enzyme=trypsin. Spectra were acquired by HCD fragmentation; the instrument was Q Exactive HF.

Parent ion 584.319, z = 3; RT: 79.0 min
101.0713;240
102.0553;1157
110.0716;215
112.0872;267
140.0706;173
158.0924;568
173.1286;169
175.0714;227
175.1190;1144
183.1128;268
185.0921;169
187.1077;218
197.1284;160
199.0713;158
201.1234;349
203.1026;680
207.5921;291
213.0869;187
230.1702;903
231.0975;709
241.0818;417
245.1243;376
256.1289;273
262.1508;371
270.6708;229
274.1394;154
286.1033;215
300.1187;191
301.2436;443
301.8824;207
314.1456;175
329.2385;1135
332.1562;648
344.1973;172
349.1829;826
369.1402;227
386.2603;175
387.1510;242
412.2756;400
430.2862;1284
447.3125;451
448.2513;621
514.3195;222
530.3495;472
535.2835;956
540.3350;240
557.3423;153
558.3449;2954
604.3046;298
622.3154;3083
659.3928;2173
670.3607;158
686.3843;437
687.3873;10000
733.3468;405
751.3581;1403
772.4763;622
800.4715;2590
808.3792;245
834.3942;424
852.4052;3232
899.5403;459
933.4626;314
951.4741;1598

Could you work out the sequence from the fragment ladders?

The neutral mass calculated from the precursor m/z 584.319 and charge 3+ is 1749.935 Da.

For the y series, read from the C-terminus and start from water plus a proton (19.018):
y1 175.1190: +156.1012 = R
y2 262.1508: +87.0318 = S
y3 349.1829: +87.0321 = S
y4 448.2513: +99.0684 = V
y5 535.2835: +87.0322 = S
y6 622.3154: +87.0319 = S
y7 751.3581: +129.0427 = E
y8 852.4052: +101.0471 = T
y9 951.4741: +99.0689 = V
Step from the last y ion to MH+: 799.47 = an unresolved gap

b-ion series, N-terminus onward, starting at 1.007 (a proton):
b1 329.2385: +328.2312 = V with the terminal +229.16
b2 430.2862: +101.0477 = T
b3 558.3449: +128.0587 = Q
b4 687.3873: +129.0424 = E
b5 800.4715: +113.0842 = L/I
b6 899.5403: +99.0688 = V

Answer: the peptide is [TMT6plex]-VTQEIVTESSVSSR, with calculated mass 1749.931 Da. The steps do not tell L from I, so the letters chosen there are not shown by the ladders.

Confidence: very strong, 99%
Marked peaks:
  101.0713 imm(Q)
  102.0553 imm(E)
  112.0872 imm(R-NH3)
  158.0924 y1-NH3
  173.1286 internal VT-CO
  175.0714 internal SS
  175.1190 y1
  183.1128 internal VT-H2O
  187.1077 internal SV
  201.1234 internal VT
  203.1026 internal TE-CO
  213.0869 internal TE-H2O
  230.1702 whole tag
  231.0975 internal TE
  245.1243 y2-NH3
  256.1289 internal SSV-H2O
  262.1508 y2
  274.1394 internal SSV
  301.2436 a1
  329.2385 b1
  332.1562 y3-NH3
  349.1829 y3
  412.2756 b2-H2O
  430.2862 b2
  448.2513 y4
  530.3495 a3
  535.2835 y5
  540.3350 b3-H2O
  558.3449 b3
  604.3046 y6-H2O
  622.3154 y6
  659.3928 a4
  670.3607 b4-NH3
  687.3873 b4
  733.3468 y7-H2O
  751.3581 y7
  772.4763 a5
  800.4715 b5
  834.3942 y8-H2O
  852.4052 y8
  899.5403 b6
  933.4626 y9-H2O
  951.4741 y9